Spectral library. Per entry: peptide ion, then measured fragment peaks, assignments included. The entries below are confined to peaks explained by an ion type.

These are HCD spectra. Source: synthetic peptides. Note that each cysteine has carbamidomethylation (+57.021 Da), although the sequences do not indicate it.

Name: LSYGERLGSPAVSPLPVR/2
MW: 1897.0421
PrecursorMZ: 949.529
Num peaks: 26
136.08 26 imm Y
169.13 14 internal-PV-28
175.12 63 y(1)
197.13 15 internal-PV
354.21 89 y(3)-17
371.24 31 y(3)
581.38 24 y(5)
651.38 10 y(6)-17
668.41 25 y(6)
674.91 55 y(13)(2+)
689.32 14 b(6)-17
706.35 25 b(6)
849.48 11 y(16)(2+)
935.57 77 y(9)
940.53 100 precursor-18(2+)
963.49 17 b(9)
1022.60 21 y(10)
1079.62 76 y(11)
1192.70 47 y(12)
1202.66 16 a(12)
1230.65 17 b(12)
1299.68 10 b(13)-18
1317.67 28 b(13)
1331.78 10 y(13)-17
1499.83 36 a(15)
1527.82 40 b(15)
Estimated confidence: 0.99